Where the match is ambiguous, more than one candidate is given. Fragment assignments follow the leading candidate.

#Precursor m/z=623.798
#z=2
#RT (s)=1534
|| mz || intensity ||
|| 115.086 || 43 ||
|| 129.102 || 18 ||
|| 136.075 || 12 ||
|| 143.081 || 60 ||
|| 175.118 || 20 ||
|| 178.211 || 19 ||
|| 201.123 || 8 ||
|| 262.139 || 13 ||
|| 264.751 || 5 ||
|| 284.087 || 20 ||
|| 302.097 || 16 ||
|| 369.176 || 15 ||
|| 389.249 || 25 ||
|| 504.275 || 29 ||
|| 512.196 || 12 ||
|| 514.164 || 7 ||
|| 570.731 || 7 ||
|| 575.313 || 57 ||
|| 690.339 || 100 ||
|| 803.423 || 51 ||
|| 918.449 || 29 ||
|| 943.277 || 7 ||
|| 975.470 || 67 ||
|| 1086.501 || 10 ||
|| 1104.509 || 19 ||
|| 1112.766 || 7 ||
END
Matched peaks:
175.118: y1
389.249: y3
504.275: y4
575.313: y5
690.339: y6
803.423: y7
918.449: y8
975.470: y9
1104.509: y10
143.081: b2
1086.501: y10-H2O
115.086: a2
284.087: internal EGD-H2O
302.097: internal EGD
Peptide call: AAEGDLDADTIR 99%
Modified residues: none | Intensity explained: 81% | Bond coverage: 9 of 11 | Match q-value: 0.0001 | From protein: Anion-transporting ATPase (MSMEI_6033, I7FME3) | Residues: 259-270 | Species: Mycolicibacterium smegmatis | Residues the ladder does not order: T10-I11

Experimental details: The sample is from Mycolicibacterium smegmatis. FLAG pull-downs were used to find interaction partners of the essential transcription factor CarD and of ApeB in Mycobacterium smegmatis. Eluates from CarD-FLAG, ApeB-FLAG and untagged wild-type strains were analysed at exponential and stationary growth phase, one run each. Conditions of this sample: material: cells; genotype: ApeB-FLAG; treatment: anhydrotetracycline induction; dose: 10 ng/mL anhydrotetracycline; time: stationary phase (24 h); medium: Middlebrook 7H9 with 0.2% glycerol and 0.05% Tween 80; extract: anti-FLAG immunoprecipitation eluate. enzyme=trypsin. Spectra were recorded on Orbitrap Fusion Lumos using HCD fragmentation.